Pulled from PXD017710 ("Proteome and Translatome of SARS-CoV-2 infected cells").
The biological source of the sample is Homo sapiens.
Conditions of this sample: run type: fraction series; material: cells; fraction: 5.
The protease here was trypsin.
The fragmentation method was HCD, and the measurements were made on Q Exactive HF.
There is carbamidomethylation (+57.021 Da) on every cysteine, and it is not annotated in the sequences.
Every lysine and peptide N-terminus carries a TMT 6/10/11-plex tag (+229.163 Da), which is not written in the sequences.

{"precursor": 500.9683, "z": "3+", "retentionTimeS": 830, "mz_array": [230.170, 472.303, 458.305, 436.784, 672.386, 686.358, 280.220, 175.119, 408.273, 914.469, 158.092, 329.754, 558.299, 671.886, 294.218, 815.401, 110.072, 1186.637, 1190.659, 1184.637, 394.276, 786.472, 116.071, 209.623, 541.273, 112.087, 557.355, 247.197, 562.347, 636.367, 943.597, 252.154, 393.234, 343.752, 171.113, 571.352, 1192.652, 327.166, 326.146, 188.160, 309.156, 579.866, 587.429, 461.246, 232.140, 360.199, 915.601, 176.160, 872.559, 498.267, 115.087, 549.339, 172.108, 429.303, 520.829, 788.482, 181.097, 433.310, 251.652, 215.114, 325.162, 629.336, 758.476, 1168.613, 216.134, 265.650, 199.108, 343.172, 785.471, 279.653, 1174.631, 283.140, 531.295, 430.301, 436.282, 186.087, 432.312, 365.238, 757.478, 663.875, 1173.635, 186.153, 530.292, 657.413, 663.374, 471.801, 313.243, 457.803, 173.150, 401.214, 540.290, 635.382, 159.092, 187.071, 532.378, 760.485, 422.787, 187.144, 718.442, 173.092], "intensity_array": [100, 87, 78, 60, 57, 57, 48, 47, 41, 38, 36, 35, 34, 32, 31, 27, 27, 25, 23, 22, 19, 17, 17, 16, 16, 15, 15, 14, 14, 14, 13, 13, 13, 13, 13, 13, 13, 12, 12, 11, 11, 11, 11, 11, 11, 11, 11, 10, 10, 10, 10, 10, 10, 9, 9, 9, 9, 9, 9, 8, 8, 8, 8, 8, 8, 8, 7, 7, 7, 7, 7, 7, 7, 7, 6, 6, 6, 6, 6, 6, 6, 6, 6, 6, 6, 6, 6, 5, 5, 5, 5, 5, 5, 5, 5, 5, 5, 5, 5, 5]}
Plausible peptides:
  KVEGAPTQGR	0.99
Share of listed intensity explained: 48% | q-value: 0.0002 | Precursor neutral mass: 1499.883 Da | Residues whose order the peaks leave open: none
Annotated peaks: Imm-R-NH3 at 112.09; y1-NH3 at 158.09; y1 at 175.12; y2-NH3 at 215.11; intact tag at 230.17; y2 at 232.14; y5^2+ at 279.65; b1^2+ at 294.22; int PTQ-H2O at 309.16; int PTQ at 327.17; y3-NH3 at 343.17; b2^2+ at 343.75; y3 at 360.20; b3^2+ at 408.27; b4^2+ at 436.78; y4 at 461.25; b5^2+ at 472.30; b6^2+ at 520.83; y5-H2O at 540.29; y5-NH3 at 541.27; y5 at 558.30; b7-H2O^2+ at 562.35; b7^2+ at 571.35; b1 at 587.43; y6 at 629.34; b8^2+ at 635.38; y7 at 686.36; y8 at 815.40; b4 at 872.56; y9 at 914.47; a5 at 915.60; b5 at 943.60